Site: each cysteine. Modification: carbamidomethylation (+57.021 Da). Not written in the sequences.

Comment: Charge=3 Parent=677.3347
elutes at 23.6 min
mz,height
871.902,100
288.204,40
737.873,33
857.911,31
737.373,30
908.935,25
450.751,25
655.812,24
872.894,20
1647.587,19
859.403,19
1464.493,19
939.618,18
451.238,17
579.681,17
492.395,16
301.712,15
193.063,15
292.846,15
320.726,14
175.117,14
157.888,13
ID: GRVEDGNTVSDRTPEEIR
How sure: fairly confident, 90%
PTMs: none
Formula: C81H136N28O33
Calculated mass: 2028.9825 Da
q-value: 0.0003
Source protein: Elongation factor G (fusA1, A0A0D8FYU7)
Protein positions: 70-87
Residues whose order the peaks leave open: G1-R2, E4-D5, G6-D11, R12-E16
Ion assignments:
y(1): 175.12
y(2): 288.20
y(7)²⁺: 450.75
y(13)²⁺: 737.37
y(13)²⁺ isotope: 737.87
y(15)²⁺: 859.40
b(16)²⁺: 871.90
y(16)²⁺: 908.94

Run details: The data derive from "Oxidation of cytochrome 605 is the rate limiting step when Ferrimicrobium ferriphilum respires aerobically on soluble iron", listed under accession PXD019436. The specimen is from Ferrimicrobium acidiphilum DSM 19497. The sample: strain: DSM 19497; material: cells. Protease: trypsin. Instrument: Orbitrap Fusion; fragmentation: HCD.